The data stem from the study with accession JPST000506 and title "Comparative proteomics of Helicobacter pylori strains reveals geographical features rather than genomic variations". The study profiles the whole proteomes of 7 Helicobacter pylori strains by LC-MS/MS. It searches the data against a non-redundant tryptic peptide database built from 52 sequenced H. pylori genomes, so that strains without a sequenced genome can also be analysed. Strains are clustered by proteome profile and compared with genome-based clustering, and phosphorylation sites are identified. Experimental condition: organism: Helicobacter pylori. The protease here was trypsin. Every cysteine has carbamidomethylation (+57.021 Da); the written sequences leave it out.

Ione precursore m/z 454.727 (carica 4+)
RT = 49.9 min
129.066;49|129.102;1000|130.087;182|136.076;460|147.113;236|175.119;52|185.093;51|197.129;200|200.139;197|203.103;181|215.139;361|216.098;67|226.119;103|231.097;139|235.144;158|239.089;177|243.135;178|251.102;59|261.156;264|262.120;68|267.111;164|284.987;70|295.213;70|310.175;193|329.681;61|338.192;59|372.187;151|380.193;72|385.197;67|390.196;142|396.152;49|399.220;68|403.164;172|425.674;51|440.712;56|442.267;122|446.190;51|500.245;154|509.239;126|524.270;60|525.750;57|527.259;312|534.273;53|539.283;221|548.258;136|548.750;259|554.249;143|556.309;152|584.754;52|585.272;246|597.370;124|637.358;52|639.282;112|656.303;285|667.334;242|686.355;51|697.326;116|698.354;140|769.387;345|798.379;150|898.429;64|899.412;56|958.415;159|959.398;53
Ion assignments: [(147.113, "y(1)+"), (261.156, "y(2)+"), (390.196, "y(3)+"), (527.259, "y(4)+"), (656.303, "y(5)+"), (769.387, "y(6)+"), (385.197, "y(6)++"), (898.429, "y(7)+"), (500.245, "y(8)++"), (200.139, "b(2)+"), (442.267, "b(4)+"), (556.309, "b(5)+"), (129.102, "y(1)-H2O+"), (130.087, "y(1)-NH3+"), (372.187, "y(3)-H2O+"), (440.712, "y(7)-H2O++"), (548.258, "y(9)-H2O++"), (548.750, "y(9)-NH3++"), (295.213, "b(3)-H2O+"), (539.283, "b(5)-NH3+"), (686.355, "b(6)-NH3+"), (380.193, "int IEH"), (396.152, "int EHE"), (509.239, "int EIEH")]
Matches:
* AKLENFNTEIEHENK [0.99]
Mods: none | Formula: C78H122N22O28 | Intensity explained: 48% | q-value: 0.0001